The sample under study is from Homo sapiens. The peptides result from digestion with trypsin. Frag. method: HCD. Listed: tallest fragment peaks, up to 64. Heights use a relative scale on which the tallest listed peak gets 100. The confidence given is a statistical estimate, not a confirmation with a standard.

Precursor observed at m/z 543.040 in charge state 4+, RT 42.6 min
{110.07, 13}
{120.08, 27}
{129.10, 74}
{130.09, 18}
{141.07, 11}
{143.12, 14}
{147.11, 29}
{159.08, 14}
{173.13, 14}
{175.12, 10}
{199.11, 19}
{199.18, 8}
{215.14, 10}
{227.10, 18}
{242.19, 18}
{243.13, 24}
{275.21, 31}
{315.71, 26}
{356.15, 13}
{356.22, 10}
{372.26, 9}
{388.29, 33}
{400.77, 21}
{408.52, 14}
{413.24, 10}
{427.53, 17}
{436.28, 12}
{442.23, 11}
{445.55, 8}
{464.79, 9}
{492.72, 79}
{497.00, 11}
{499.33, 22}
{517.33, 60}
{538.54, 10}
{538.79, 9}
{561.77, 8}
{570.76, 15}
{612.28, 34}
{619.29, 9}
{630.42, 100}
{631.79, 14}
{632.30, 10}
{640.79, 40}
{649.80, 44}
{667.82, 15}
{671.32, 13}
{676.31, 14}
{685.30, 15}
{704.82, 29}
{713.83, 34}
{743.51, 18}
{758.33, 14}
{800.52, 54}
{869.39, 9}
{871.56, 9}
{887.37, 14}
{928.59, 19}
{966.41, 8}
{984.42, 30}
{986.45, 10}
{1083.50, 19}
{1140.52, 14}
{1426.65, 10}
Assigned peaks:
| m/z | ion |
|---|---|
| 129.10 | y1-H2O |
| 130.09 | y1-NH3 |
| 141.07 | internal-GT-H2O |
| 147.11 | y1 |
| 159.08 | internal-GT |
| 199.11 | a2 |
| 215.14 | internal-EL-CO |
| 227.10 | b2 |
| 242.19 | internal-IK |
| 243.13 | internal-EL |
| 275.21 | y2 |
| 315.71 | y5++ |
| 356.15 | b3 |
| 356.22 | internal-LLE |
| 372.26 | y6++ |
| 388.29 | y3 |
| 400.77 | y7++ |
| 413.24 | internal-GLLE |
| 436.28 | y8++ |
| 464.79 | y9++ |
| 492.72 | b8++ |
| 499.33 | y4-H2O |
| 517.33 | y4 |
| 538.54 | prec-H2O++++ |
| 538.79 | prec-NH3++++ |
| 570.76 | b10++ |
| 612.28 | b11-H2O++ |
| 630.42 | y5 |
| 640.79 | b12-H2O++ |
| 649.80 | b12++ |
| 676.31 | b13-H2O++ |
| 704.82 | b14-H2O++ |
| 713.83 | b14++ |
| 743.51 | y6 |
| 800.52 | y7 |
| 871.56 | y8 |
| 928.59 | y9 |
| 966.41 | b8-H2O |
| 984.42 | b8 |
| 1083.50 | b9 |
| 1140.52 | b10 |
| 1426.65 | b14 |
Suggested sequence: PEELREDDVGTGAGLLEIKK (almost certain)
Molecular formula: C93H157N25O34 | Monoisotopic mass: 2168.1325 Da | Protein match: T-complex protein 1 subunit gamma (CCT3, P49368) | Protein's organism: Homo sapiens | Observed mass: 2168.131 Da